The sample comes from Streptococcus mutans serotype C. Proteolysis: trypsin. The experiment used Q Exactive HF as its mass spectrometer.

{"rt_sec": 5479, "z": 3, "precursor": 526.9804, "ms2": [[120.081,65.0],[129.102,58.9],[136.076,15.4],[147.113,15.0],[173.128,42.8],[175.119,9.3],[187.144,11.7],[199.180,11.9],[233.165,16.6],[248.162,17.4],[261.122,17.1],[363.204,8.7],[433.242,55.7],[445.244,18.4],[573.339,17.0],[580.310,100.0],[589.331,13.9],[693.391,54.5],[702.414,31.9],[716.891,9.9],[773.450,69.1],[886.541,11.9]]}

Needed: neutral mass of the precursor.
Taking the proton mass 1.00728 off the m/z and then multiplying by 3 gives 1577.919 Da.

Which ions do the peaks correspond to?
120.081	imm. F
129.102	y1-H2O
136.076	imm. Y
147.113	y1
173.128	a2
248.162	y2
261.122	int(PY)
433.242	y4
445.244	int(PYLA)
580.310	y5
589.331	b5
693.391	y6
702.414	b6
773.450	b7
886.541	b8

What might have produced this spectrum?
SLKPYLAIIFANTK
Conf.: 0.99

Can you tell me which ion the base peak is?
The m/z 580.310 peak is y5, meaning the last 5 residues (FANTK), charge 1+.

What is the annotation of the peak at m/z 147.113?
m/z 147.113: y1, the last residue (K), charge 1+.

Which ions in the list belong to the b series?
b5, b6, b7 and b8.

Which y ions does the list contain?
y1, y2, y4, y5 and y6.